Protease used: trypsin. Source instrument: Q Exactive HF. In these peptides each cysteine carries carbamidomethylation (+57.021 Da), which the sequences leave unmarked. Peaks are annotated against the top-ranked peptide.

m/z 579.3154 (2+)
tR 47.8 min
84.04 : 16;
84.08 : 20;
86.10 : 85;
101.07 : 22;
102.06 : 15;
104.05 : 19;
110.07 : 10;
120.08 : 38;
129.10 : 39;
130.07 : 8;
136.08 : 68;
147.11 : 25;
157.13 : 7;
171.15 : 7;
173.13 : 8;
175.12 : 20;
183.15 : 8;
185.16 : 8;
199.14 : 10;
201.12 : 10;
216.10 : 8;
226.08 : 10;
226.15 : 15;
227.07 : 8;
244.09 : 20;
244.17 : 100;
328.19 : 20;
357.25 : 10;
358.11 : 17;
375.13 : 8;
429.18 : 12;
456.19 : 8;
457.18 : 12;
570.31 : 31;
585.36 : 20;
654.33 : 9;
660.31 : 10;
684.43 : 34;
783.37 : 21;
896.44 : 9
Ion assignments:
m/z 147.11: y1 +K
m/z 244.17: y2 +P
m/z 684.43: y6
m/z 244.09: b2 +QD
m/z 375.13: b3 +M
m/z 129.10: y1-H2O
m/z 226.15: y2-H2O
m/z 226.08: b2-H2O
m/z 227.07: b2-NH3
m/z 358.11: b3-NH3
m/z 456.19: b4-H2O
m/z 457.18: b4-NH3
m/z 896.44: b8-H2O
m/z 101.07: a1
m/z 216.10: a2
m/z 570.31: precursor-H2O++
m/z 328.19: internal VEV
m/z 84.04: imm(E-H2O)
m/z 84.08: imm(K-NH3)
m/z 86.10: imm(L/I)
m/z 102.06: imm(E)
m/z 104.05: imm(M)
Candidates:
1. QDMVIVEVPK: firm, 98%
Modifications: none
Elemental formula: C51H88N12O16S
Calculated mass: 1156.6162 Da
Matched intensity: 66%
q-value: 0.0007
Neutral mass: 1156.616 Da
Order not fixed by the main ion series: Q1-D2, I5-V8